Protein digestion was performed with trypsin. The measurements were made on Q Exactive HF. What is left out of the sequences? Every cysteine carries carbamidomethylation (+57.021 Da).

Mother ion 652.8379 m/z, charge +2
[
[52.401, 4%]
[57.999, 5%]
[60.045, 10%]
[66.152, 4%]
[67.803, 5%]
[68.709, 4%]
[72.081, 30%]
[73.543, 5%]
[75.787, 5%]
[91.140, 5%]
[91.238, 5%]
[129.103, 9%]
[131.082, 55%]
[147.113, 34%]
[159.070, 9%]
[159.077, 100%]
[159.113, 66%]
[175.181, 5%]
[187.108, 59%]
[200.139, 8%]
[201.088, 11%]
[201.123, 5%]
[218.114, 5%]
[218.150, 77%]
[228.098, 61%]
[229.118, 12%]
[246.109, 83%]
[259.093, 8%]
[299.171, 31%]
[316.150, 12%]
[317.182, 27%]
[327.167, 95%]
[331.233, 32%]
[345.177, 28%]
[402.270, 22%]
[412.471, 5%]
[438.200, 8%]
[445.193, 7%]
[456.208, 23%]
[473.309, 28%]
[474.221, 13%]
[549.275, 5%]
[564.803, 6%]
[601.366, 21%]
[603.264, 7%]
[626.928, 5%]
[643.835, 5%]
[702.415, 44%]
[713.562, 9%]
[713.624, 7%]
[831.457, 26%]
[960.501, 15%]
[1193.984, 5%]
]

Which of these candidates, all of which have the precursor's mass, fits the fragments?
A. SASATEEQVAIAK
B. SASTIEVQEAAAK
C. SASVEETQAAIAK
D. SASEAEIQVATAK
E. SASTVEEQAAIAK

Which one? C, SASVEETQAAIAK.

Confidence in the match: 99%
What each peak is:
147.113,y1
218.150,y2
331.233,y3
402.270,y4
473.309,y5
601.366,y6
702.415,y7
831.457,y8
960.501,y9
159.077,b2
246.109,b3
345.177,b4
474.221,b5
603.264,b6
129.103,y1-H2O
200.139,y2-H2O
201.123,y2-NH3
564.803,y11-H2O++
228.098,b3-H2O
327.167,b4-H2O
456.208,b5-H2O
60.045,a1
131.082,a2
218.114,a3
317.182,a4
643.835,prec-H2O++
159.113,int SV-CO
187.108,int SV
229.118,int VE
259.093,int EE
316.150,int SVE
445.193,int SVEE
72.081,immonium V